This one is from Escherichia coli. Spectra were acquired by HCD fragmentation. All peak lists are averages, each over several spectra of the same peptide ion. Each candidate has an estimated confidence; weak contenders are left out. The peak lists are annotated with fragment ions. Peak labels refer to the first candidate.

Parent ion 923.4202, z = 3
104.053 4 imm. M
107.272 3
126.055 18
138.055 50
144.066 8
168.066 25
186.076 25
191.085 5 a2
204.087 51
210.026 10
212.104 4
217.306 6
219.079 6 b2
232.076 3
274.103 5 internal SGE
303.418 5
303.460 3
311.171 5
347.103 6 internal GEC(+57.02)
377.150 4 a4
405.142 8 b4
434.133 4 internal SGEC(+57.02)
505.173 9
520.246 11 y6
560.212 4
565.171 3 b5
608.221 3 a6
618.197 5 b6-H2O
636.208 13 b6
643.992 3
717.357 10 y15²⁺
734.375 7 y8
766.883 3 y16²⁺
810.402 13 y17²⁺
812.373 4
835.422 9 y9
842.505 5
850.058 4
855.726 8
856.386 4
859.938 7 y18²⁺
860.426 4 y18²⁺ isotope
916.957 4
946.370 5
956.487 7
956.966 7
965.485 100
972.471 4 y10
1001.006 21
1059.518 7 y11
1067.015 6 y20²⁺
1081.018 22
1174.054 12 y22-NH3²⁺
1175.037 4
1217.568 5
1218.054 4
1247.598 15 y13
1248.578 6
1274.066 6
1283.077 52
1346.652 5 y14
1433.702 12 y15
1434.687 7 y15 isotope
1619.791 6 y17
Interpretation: MSGEC(+57.02)APN(+203.08)VSVSVSTSHTTISGGGSR
Estimated probability: 55%
Competing matches: MS(+203.08)GEC(+57.02)APNVSVSVSTSHTTISGGGSR (confidence 45%)
Localization is not certain.